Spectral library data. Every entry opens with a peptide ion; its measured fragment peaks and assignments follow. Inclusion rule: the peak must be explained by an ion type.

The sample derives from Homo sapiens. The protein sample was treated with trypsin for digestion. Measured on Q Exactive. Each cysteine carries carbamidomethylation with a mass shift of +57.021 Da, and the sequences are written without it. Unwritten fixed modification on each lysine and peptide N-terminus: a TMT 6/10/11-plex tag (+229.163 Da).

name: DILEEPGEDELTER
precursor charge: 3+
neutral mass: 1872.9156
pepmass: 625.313
peak_mz,Relative intensity,assignment
112.086,8,immonium R-NH3
155.081,37,internal-PG
158.092,13,y1-NH3
159.075,7,internal-GE-CO
175.118,70,y1
187.070,15,internal-GE
197.128,11,internal-LT-H2O
215.139,7,internal-LT
227.102,7,internal-EP
230.169,60,whole tag
241.080,13,internal-EE-H2O
245.076,16,internal-ED
259.092,9,internal-EE
284.123,16,internal-EPG
304.160,7,y2
345.195,100,b1
388.182,8,y3-NH3
399.150,19,internal-PGED
405.208,16,y3
430.285,38,a2
458.279,100,b2
518.292,25,y4
543.370,14,a3
571.363,92,b3
647.333,42,y5
672.412,21,a4
700.405,85,b4
762.359,31,y6
829.446,31,b5
873.393,9,y7-H2O
948.423,71,y8
1045.473,28,y9
Certainty: 99%

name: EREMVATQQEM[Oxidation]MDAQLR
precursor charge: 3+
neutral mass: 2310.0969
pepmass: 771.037
peak_mz,Relative intensity,assignment
112.086,10,immonium R-NH3
158.092,29,y1-NH3
175.118,92,y1
230.170,100,whole tag
271.176,12,y2-NH3
359.212,9,b1
388.202,8,b4++
473.256,12,b6++
487.297,72,y4
514.772,9,b7-H2O++
578.800,8,b8-H2O++
587.808,9,b8++
588.308,11,b8++ M+1
602.322,24,y5
627.328,26,b3-NH3
716.352,8,b10++
733.365,24,y6
758.368,32,b4-NH3
816.402,27,y7-CH4SO
846.470,15,a5
857.437,15,b5-NH3
874.461,9,b5
928.474,10,b6-NH3
945.448,18,y8-CH4SO
1018.552,8,a7
1046.541,10,b7
Certainty: 95%

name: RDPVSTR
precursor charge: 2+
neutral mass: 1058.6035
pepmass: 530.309
peak_mz,Relative intensity,assignment
112.087,23,immonium R-NH3
157.108,9,y1-H2O
158.092,17,y1-NH3
169.133,11,internal-PV-CO
175.119,84,y1
197.128,13,internal-PV
230.170,49,whole tag
259.140,9,y2-NH3
276.167,8,y2
284.160,6,internal-PVS
346.172,10,y3-NH3
363.198,7,y3
386.272,20,b1
484.271,56,b2-NH3
501.299,28,b2
521.795,17,p-NH3++
541.308,7,y5-H2O
542.296,8,y5-NH3
559.320,100,y5
581.327,9,b3-NH3
674.345,9,y6
680.394,8,b4-NH3
767.424,6,b5-NH3
Certainty: 95%

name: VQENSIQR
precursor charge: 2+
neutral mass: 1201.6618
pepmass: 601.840
peak_mz,Relative intensity,assignment
112.087,10,immonium R-NH3
158.092,16,y1-NH3
175.119,53,y1
230.170,100,whole tag
286.150,12,y2-NH3
301.243,20,a1
303.177,5,y2
329.237,23,b1
372.151,3,internal-QEN
416.262,4,y3
429.301,3,a2
457.296,22,b2
503.293,4,y4
558.342,7,a3
586.338,21,b3
617.334,14,y5
672.387,6,a4
700.381,26,b4
746.380,4,y6
759.417,18,a5
769.403,14,b5-H2O
787.412,33,b5
857.412,4,y7-NH3
872.504,6,a6
874.434,16,y7
900.496,7,b6
Certainty: 99%

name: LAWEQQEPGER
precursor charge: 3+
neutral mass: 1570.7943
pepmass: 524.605
peak_mz,Relative intensity,assignment
155.081,8,internal-PG
158.092,11,y1-NH3
159.091,28,immonium W
175.119,43,y1
187.071,9,internal-GE
230.170,91,whole tag
284.123,11,internal-EPG
315.258,21,a1
343.253,55,b1
344.156,7,y3-NH3
361.181,15,y3
386.296,12,a2
414.290,100,b2
441.209,17,y4-NH3
458.234,78,y4
569.268,7,y5-H2O
572.375,18,a3
587.279,7,y5
600.368,37,b3
701.417,9,a4
715.336,6,y6
729.411,24,b4
857.473,6,b5
Certainty: 99%